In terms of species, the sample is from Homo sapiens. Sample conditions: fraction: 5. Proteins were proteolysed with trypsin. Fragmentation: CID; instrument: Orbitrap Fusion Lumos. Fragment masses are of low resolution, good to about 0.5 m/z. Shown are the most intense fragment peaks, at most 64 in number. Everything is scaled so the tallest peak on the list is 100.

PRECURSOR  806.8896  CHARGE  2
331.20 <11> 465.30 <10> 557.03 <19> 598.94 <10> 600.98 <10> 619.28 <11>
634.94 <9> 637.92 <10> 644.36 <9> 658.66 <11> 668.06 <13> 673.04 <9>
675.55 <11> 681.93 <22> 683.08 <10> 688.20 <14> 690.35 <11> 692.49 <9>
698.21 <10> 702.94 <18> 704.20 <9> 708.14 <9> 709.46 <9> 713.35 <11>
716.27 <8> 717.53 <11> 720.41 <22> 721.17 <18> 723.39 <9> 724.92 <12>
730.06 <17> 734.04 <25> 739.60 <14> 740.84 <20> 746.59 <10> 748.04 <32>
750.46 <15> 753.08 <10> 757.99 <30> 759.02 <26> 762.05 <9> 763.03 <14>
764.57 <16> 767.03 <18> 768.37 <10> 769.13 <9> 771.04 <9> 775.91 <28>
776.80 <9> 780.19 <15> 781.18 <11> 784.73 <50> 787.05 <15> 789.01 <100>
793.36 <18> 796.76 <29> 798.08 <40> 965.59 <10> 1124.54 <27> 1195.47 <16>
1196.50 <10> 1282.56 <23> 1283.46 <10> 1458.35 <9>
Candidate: [TMT6plex]-TSAGSSSGTNSSGQR
Assignment confidence: 90%
Chemical formula: C58[13C]4H106N21[15N]O28
Calculated monoisotopic mass: 1611.7651 Da
Share of listed intensity explained: 17%
Backbone bonds with an ion: 5 of 14
Protein match: AF4/FMR2 family member 4 (AFF4, Q9UHB7)
Neutral mass: 1611.765 Da
Order taken from the database: G4-S6, S7-T9, N10-R15
Fragment assignments: b1 = 331.20 | a6 = 692.49 | b6 = 720.41 | precursor-H2O++ = 798.08 | b9 = 965.59 | y12 = 1124.54 | y13 = 1195.47 | y13 13C = 1196.50 | y14 = 1282.56 | y14 13C = 1283.46